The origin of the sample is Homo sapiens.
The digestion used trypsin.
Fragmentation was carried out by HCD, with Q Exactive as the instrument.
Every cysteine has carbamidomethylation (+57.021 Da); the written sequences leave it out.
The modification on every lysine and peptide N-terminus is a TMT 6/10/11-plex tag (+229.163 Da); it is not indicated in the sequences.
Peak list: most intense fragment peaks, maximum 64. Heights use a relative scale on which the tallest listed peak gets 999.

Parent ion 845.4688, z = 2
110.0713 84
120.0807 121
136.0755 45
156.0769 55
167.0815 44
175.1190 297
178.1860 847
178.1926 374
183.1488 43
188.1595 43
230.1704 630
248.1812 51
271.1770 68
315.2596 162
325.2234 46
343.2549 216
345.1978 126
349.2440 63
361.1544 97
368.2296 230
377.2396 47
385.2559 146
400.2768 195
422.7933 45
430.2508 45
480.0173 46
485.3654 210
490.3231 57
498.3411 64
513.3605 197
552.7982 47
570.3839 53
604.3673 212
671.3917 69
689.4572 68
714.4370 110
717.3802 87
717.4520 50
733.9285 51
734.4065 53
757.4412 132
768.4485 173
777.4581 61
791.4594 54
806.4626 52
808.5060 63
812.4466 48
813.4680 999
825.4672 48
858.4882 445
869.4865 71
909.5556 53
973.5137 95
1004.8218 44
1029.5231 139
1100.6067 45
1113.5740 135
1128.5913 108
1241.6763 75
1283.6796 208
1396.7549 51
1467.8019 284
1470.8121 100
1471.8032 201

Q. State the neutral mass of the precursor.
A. 1688.923 Da = 2 × (m/z − 1.00728).

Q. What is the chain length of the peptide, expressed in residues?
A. 13 residues in total.

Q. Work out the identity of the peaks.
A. 175.1190 y1+, 385.2559 y3+, 498.3411 y4+, 757.4412 y6+, 858.4882 y7+, 973.5137 y8+, 343.2549 b1+, 400.2768 b2+, 513.3605 b3+, 570.3839 b4+, 271.1770 y2-NH3+, 368.2296 y3-NH3+, 1113.5740 y10-CH4SO+, 1283.6796 y12-CH4SO+, 768.4485 b6-CH4SO+, 1029.5231 b8-CH4SO+, 1128.5913 b9-CH4SO+, 1241.6763 b10-CH4SO+, 315.2596 a1+, 485.3654 a3+, 813.4680 prec-CH4SO++, 361.1544 int(TCV), 230.1704 tag ion

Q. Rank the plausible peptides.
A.
  LGIGM[Oxidation]DTCVIPLR	0.99

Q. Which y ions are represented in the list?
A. y1, y3, y4, y6, y7 and y8.

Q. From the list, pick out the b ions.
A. b1, b2, b3 and b4.

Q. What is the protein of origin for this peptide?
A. Selenide, water dikinase 1 (SEPHS1, P49903), residues 64 to 76.